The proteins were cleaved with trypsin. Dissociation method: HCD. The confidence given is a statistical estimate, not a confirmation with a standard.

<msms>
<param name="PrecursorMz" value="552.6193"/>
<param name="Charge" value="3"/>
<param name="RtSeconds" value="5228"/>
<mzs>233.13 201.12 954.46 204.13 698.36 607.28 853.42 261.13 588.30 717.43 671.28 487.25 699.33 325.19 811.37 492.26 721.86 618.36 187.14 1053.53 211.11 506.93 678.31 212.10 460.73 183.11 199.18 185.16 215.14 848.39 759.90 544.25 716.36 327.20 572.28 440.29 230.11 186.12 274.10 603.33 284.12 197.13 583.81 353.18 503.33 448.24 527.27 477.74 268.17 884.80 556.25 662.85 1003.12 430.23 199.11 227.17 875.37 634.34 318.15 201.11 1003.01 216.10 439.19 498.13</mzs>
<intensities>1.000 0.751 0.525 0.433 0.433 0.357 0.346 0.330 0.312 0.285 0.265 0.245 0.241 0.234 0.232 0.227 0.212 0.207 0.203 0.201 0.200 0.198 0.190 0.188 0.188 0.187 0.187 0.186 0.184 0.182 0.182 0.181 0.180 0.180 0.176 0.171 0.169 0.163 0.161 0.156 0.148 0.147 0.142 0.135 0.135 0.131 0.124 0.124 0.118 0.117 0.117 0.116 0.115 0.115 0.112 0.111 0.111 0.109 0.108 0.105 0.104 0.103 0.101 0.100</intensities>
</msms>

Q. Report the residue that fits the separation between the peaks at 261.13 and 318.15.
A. The gap equals 57.02 and corresponds to glycine (G), which has a residue mass of 57.02.

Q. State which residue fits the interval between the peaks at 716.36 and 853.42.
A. The peaks are 137.06 apart, matching histidine (H) with residue mass 137.06.

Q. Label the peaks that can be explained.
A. 204.13 [y2 +GK] | 430.23 [y4 +PE] | 487.25 [y5 +G] | 588.30 [y6 +T] | 716.36 [y7 +Q] | 853.42 [y8 +H] | 954.46 [y9 +T] | 477.74 [y9²⁺] | 1053.53 [y10 +V] | 527.27 [y10²⁺] | 583.81 [y11²⁺ +L] | 634.34 [y12²⁺ +T] | 698.36 [y14²⁺ +GA] | 261.13 [b2 +M[+15.9949]L] | 318.15 [b3 +G] | 186.12 [y2-H2O] | 699.33 [y7-NH3] | 197.13 [b2-CH4SO] | 325.19 [b4-CH4SO] | 233.13 [a2] | 212.10 [internal-GAT-H2O] | 230.11 [internal-GAT] | 284.12 [internal-GPE]

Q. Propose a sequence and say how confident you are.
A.
#1 M[+15.9949]LGATLVTHQTGPEGK: almost certain, 99%